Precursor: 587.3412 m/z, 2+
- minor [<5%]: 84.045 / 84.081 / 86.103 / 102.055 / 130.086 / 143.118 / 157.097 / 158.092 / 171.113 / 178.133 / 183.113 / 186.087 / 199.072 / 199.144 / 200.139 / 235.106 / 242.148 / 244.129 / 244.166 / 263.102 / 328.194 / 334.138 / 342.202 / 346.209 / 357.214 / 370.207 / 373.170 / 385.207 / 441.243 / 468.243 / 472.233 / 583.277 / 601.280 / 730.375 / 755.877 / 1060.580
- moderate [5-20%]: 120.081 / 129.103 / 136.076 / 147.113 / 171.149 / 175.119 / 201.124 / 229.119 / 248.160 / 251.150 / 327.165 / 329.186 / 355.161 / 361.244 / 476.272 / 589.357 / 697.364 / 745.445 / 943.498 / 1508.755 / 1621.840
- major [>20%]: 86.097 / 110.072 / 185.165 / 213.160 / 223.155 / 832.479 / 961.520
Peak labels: 147.113 -> y1+ | 248.160 -> y2+ | 361.244 -> y3+ | 476.272 -> y4+ | 589.357 -> y5+ | 745.445 -> y7+ | 832.479 -> y8+ | 961.520 -> y9+ | 1060.580 -> y10+ | 213.160 -> b2+ | 342.202 -> b3+ | 129.103 -> y1-H2O+ | 130.086 -> y1-NH3+ | 468.243 -> b5-H2O+ | 185.165 -> a2+ | 157.097 -> int. GV | 201.124 -> int. VE-CO | 229.119 -> int. VE | 244.129 -> int. SGV | 357.214 -> int. SGVI | 373.170 -> int. VESG | 385.207 -> int. GVID | 84.045 -> imm(E-H2O) | 84.081 -> imm(K-NH3) | 86.097 -> imm(L/I) | 102.055 -> imm(E)
Assignment: LVESGVIDLTK (99%)
Elemental formula: C52H92N12O18
Explained intensity: 64%
Backbone bonds with an ion: 9 of 10
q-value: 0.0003
Measured neutral mass: 1172.668 Da
Residues whose order the peaks leave open: G5-V6

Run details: The sample was taken from Verticillium dahliae JR2. Recorded for this sample: strain: JR2; material: mycelium; medium: simulated xylem medium; time: 2 days; extract: GFP pull-down eluate. enzyme=trypsin. Acquisition instrument: Q Exactive HF. Where isotope peaks gave a fragment's charge, it was converted to its singly charged m/z.